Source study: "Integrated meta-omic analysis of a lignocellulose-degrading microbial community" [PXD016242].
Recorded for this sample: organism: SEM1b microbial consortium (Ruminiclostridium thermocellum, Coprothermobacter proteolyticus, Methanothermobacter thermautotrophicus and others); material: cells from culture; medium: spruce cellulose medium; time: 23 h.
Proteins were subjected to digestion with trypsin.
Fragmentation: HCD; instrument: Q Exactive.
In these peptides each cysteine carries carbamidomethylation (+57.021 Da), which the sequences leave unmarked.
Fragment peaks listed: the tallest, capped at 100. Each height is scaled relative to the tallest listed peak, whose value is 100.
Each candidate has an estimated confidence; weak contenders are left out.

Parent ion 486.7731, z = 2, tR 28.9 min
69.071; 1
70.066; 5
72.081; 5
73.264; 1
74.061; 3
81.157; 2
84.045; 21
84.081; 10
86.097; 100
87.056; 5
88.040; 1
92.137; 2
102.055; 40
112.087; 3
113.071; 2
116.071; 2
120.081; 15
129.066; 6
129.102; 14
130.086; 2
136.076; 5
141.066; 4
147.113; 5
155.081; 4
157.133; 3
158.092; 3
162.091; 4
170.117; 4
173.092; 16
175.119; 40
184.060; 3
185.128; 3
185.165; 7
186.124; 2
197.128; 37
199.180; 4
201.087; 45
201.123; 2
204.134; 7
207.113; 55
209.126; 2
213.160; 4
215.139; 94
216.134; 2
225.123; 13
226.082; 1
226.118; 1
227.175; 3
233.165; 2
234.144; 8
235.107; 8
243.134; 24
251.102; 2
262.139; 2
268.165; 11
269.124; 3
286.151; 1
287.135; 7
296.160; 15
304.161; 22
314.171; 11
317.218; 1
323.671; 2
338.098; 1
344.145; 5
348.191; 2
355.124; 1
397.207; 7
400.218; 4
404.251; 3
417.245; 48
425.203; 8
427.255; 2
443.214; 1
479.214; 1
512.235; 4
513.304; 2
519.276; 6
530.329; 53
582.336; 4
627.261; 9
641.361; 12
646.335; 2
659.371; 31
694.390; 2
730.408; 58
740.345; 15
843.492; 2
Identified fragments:
175.119,y1+ +R
304.161,y2+ +E
417.245,y3+ +I
530.329,y4+ +I
659.371,y5+ +E
730.408,y6+ +A
843.492,y7+ +L
243.134,b2+ +EL
314.171,b3+ +A
443.214,b4+ +E
158.092,y1-NH3+
286.151,y2-H2O+
287.135,y2-NH3+
400.218,y3-NH3+
513.304,y4-NH3+
641.361,y5-H2O+
225.123,b2-H2O+
296.160,b3-H2O+
425.203,b4-H2O+
102.055,a1+
215.139,a2+
157.133,int. LA-CO
173.092,int. AE-CO
185.128,int. LA
199.180,int. II-CO
201.087,int. AE
227.175,int. II
427.255,int. LAEI
84.045,immonium E-H2O
86.097,immonium L/I
112.087,immonium R-NH3
Best candidate: ELAEIIER 99%
Modified residues: none; Theoretical neutral mass: 971.5288 Da; Precursor mass error: +3.0 ppm; Explained intensity: 68%; Cleavages seen: 7 of 7; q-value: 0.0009; From protein: Beta-lactamase domain protein (Cthe_1485, A3DFI5); Protein positions: 368-375; Organism: Acetivibrio thermocellus; Observed mass: 971.532 Da
Apparently also in the isolation window: SFLDDYSK, 2+, precursor 487.73. Ions: y1+ 147.113, y2+ 234.144, b2+ 235.107, b3+ 348.191, y3+ 397.207, y4+ 512.235, y5+ 627.261, y6+ 740.345